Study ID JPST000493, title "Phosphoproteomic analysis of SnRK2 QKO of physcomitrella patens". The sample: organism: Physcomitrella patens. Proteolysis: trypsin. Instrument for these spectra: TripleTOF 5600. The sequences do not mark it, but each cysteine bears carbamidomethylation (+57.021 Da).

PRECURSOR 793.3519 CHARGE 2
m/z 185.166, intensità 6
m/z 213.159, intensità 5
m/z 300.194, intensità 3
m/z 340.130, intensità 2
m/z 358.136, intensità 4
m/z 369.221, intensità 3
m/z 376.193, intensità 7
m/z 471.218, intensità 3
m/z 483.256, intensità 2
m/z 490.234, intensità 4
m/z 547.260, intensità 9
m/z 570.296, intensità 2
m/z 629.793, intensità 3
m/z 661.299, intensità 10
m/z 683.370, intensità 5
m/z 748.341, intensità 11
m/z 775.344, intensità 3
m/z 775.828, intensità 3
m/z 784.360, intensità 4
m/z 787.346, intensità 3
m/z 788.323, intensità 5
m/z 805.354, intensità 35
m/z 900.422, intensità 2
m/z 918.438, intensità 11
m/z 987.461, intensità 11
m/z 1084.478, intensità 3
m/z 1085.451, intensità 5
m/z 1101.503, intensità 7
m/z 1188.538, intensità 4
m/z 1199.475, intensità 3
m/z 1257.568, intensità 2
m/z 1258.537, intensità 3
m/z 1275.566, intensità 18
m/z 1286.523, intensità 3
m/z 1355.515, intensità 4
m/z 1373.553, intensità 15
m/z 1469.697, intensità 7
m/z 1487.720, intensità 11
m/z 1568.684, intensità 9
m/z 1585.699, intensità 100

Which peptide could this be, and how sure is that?
LVSSNS[Phospho]LGSNGNGGSR 0.99

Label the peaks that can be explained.
p	1585.699
y9	805.354
y14-H3PO4	1275.566
y14	1373.553
y8	748.341
y11-H3PO4	987.461
y10	918.438
y7	661.299
y6	547.260
y12-H3PO4	1101.503
y4	376.193
a2	185.166
y11	1085.451
y9-NH3	788.323
b2	213.159
b7-H3PO4	683.370
y13-H3PO4	1188.538
y5	490.234
y14-H2O	1355.515
p-H2O 2+	784.360
y9-H2O	787.346
y13	1286.523
b3	300.194
y12	1199.475
b5-H2O	483.256
y10-H2O	900.422
b6-H3PO4	570.296

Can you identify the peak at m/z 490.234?
Peak at m/z 490.234, assigned y5: the last 5 residues (NGGSR), charge 1+.

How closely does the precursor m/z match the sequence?
Error -0.1 ppm vs. calculated m/z 793.3519.

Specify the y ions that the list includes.
y4, y5, y6, y7, y8, y9, y10, y11, y12, y13 and y14.

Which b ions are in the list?
b2 and b3.